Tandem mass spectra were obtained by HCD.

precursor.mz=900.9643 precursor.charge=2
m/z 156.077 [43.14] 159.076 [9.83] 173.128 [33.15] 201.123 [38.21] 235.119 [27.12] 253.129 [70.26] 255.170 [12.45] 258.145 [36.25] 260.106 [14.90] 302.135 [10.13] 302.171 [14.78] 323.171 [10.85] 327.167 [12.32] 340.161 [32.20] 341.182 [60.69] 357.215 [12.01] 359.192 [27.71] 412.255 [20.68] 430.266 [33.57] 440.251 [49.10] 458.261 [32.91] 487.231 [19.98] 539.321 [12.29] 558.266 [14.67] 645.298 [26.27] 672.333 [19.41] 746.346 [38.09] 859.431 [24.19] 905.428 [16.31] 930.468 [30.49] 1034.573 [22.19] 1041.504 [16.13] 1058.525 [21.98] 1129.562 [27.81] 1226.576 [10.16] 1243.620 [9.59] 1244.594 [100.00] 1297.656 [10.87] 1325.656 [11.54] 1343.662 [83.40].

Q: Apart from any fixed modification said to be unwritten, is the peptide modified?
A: Yes, record deamidation on N7.

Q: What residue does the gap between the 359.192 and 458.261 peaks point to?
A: They sit 99.069 apart, and that matches valine (V) (residue mass 99.068).

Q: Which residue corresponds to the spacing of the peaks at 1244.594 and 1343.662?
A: The gap is 99.068, which matches valine (V), residue mass 99.068.

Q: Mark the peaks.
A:
- y(1) +H, 156.077
- y(2) +P, 253.129
- y(3) +S, 340.161
- y(4) +F, 487.231
- y(5) +A, 558.266
- y(6) +S, 645.298
- y(7) +T, 746.346
- y(8) +L, 859.431
- y(9) +A, 930.468
- y(10) +Q, 1058.525
- y(11) +A, 1129.562
- y(12) +N[Deamidated], 1244.594
- y(13) +V, 1343.662
- y(13)^2+, 672.333
- b(2) +SL, 201.123
- b(3) +T, 302.171
- b(4) +G, 359.192
- b(5) +V, 458.261
- y(2)-H2O, 235.119
- y(10)-NH3, 1041.504
- y(12)-H2O, 1226.576
- y(13)-H2O, 1325.656
- b(4)-H2O, 341.182
- b(5)-H2O, 440.251
- b(6)-H2O, 539.321
- b(14)-NH3, 1297.656
- a(2), 173.128
- a(5), 430.266
- int. TG, 159.076
- int. TGV, 258.145
- int. TGVV, 357.215

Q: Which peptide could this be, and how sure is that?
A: SLTGVVN[Deamidated]AQALTSAFSPH, 99%

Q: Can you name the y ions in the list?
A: y1, y2, y3, y4, y5, y6, y7, y8, y9, y10, y11, y12 and y13.